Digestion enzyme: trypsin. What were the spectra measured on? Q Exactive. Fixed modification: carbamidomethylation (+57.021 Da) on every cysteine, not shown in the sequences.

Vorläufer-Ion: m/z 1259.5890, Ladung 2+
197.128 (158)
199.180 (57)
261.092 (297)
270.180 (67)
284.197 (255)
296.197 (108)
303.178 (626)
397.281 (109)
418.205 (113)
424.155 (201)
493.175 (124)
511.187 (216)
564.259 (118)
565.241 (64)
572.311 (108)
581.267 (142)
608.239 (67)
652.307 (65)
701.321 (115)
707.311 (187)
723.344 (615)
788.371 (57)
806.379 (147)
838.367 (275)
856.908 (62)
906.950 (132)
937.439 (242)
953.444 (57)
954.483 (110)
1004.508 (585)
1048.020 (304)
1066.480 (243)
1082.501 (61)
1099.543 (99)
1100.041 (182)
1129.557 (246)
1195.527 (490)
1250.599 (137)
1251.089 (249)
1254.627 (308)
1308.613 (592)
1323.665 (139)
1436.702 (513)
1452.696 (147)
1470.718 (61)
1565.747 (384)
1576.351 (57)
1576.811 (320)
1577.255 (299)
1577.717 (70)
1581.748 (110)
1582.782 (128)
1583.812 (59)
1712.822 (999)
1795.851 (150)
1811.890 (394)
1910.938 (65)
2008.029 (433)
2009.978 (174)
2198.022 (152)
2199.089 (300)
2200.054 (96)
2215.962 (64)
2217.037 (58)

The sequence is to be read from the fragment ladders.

Precursor m/z = 1259.5890, charge = 2+, neutral mass = 2517.163 Da.

We read the y series from the C-terminus, starting from water plus a proton (19.018):
y? 303.178: +284.160 = a gap that could be Q + R
y? 418.205: +115.027 = D
y? 581.267: +163.062 = Y
y? 652.307: +71.040 = A
y? 723.344: +71.037 = A
y? 838.367: +115.023 = D
y? 937.439: +99.072 = V
y? 1066.480: +129.041 = E
y? 1195.527: +129.047 = E
y? 1308.613: +113.086 = L/I
y? 1436.702: +128.089 = K
y? 1565.747: +129.045 = E
y? 1712.822: +147.075 = F
y? 1811.890: +99.068 = V
y? 2008.029: +196.139 = a gap that could be P + V
MH+ exceeds the last y ion by 510.14, corresponding to a stretch that the mass alone does not identify

Series: b; read from: N-terminus; start: a proton (1.007):
b2 261.092: +260.085 = a gap that could be E + M
b3 424.155: +163.063 = Y
b4 511.187: +87.032 = S
b5 608.239: +97.052 = P
b6 707.311: +99.072 = V
b7 806.379: +99.068 = V
b8 953.444: +147.065 = F
b9 1082.501: +129.057 = E
b11 1323.665: +241.164 = a gap that could be K + L/I
b12 1452.696: +129.031 = E
b13 1581.748: +129.052 = E
b15 1795.851: +214.103 = a gap that could be D + V

Result: {260.085}YSPVVFEKLEEVDAAYD{284.160}, incomplete where a mass is shown. Each L may be isoleucine.

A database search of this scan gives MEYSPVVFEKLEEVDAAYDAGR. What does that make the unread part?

ME accounts for the 260.085 gap (calc. 260.083).
AGR accounts for the 284.160 gap (calc. 284.160).
Its calculated mass is 2517.173 Da, and the precursor gives 2517.163.

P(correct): 0.99
Fragment annotation: y3+ +AGR 303.178, y4+ +D 418.205, y5+ +Y 581.267, y6+ +A 652.307, y7+ +A 723.344, y8+ +D 838.367, y9+ +V 937.439, y10+ +E 1066.480, y11+ +E 1195.527, y12+ +L 1308.613, y13+ +K 1436.702, y14+ +E 1565.747, y15+ +F 1712.822, y15++ 856.908, y16+ +V 1811.890, y17+ +V 1910.938, y18+ +P 2008.029, y18++ 1004.508, y19++ +S 1048.020, y20++ +Y 1129.557, b2+ +ME 261.092, b3+ +Y 424.155, b4+ +S 511.187, b5+ +P 608.239, b6+ +V 707.311, b7+ +V 806.379, b8+ +F 953.444, b9+ +E 1082.501, b11+ +KL 1323.665, b12+ +E 1452.696, b13+ +E 1581.748, b15+ +VD 1795.851, b4-H2O+ 493.175, b7-H2O+ 788.371, b19-H2O+ 2198.022, parent-H2O++ 1250.599, parent-NH3++ 1251.089, int(PV) 197.128, int(PVV) 296.197, int(PVVFE) 572.311